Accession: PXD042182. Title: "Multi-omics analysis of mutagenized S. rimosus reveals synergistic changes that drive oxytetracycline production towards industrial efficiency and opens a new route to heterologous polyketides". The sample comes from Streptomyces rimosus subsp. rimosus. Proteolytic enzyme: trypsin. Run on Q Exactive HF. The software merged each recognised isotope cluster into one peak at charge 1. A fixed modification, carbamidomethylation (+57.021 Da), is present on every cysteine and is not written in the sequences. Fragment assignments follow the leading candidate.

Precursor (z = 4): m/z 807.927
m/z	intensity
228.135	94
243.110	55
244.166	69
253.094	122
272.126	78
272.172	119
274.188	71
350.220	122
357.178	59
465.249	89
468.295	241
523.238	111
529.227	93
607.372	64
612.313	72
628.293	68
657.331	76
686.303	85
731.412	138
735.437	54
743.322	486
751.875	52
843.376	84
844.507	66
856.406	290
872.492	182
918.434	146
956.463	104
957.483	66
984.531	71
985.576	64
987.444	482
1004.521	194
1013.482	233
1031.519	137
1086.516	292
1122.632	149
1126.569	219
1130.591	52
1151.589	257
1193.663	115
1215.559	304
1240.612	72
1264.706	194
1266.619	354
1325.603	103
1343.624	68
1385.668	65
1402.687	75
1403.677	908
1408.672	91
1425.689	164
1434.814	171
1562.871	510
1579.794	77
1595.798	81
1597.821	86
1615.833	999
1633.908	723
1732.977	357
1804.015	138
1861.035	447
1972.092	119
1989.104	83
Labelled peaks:
m/z 272.172: y2 +PR
m/z 607.372: y5 +HVV
m/z 872.492: y7 +HQ
m/z 985.576: y8 +L
m/z 1122.632: y9 +H
m/z 1193.663: y10 +A
m/z 1264.706: y11 +A
m/z 1434.814: y13 +GI
m/z 1562.871: y15 +GA
m/z 1633.908: y16 +A
m/z 1732.977: y17 +V
m/z 1804.015: y18 +A
m/z 1861.035: y19 +G
m/z 1989.104: y20 +Q
m/z 843.376: b9
m/z 956.463: b10 +I
m/z 1013.482: b11 +G
m/z 1126.569: b12 +L
m/z 1240.612: b13 +N
m/z 1425.689: b15 +QG
m/z 1595.798: b17 +AV
m/z 1408.672: b15-NH3
m/z 228.135: int GAV
Leading candidate: TASGAHGFNIGLNQGAVAGAGIAAHLHQHVVPR
Certainty: confident
Molecular formula: C141H222N48O40 | Intensity explained: 38% | Bond coverage: 18 of 32 | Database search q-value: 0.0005 | Protein: AP-4-A phosphorylase (SRIMR7_34150, A0ABY3ZAV0) | Neutral mass: 3227.679 Da